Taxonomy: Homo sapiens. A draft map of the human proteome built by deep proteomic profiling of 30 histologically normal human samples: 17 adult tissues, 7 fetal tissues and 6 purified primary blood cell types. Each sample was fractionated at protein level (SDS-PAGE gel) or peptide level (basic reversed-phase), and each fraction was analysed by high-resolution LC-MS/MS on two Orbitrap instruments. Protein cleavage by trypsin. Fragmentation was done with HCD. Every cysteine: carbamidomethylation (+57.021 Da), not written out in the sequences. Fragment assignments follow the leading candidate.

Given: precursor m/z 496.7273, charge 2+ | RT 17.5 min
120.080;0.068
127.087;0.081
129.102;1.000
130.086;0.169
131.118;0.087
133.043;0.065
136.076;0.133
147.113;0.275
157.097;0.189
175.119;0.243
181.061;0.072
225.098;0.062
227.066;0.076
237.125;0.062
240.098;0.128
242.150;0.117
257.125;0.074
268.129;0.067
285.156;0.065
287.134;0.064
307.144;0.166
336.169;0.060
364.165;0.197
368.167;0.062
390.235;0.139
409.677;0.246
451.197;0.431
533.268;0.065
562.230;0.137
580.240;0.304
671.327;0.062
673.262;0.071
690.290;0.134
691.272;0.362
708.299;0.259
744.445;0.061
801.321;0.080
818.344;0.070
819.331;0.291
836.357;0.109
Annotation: 147.113 is y1 +K, 307.144 is y2 +C, 364.165 is y3 +G, 451.197 is y4 +S, 580.240 is y5 +E, 708.299 is y6 +Q, 836.357 is y7 +Q, 157.097 is b1 +(carb)-I, 285.156 is b2 +Q, 130.086 is y1-NH3, 562.230 is y5-H2O, 690.290 is y6-H2O, 691.272 is y6-NH3, 818.344 is y7-H2O, 819.331 is y7-NH3, 409.677 is y7-H2O 2+, 268.129 is b2-NH3, 129.102 is a1, 257.125 is internal-QQ, 133.043 is imm. C(cam)
Putative IDs:
  (carb)-IQQESGCK (confidence 99%)
Modified residues: carbamylation on the N-terminus
Theoretical neutral mass: 991.4393 Da
Error: +0.8 ppm
Matched intensity: 72%
Cleavages seen: 7 of 7
Source protein: Far upstream element-binding protein 1 (FUBP1, Q96AE4)
Species: Homo sapiens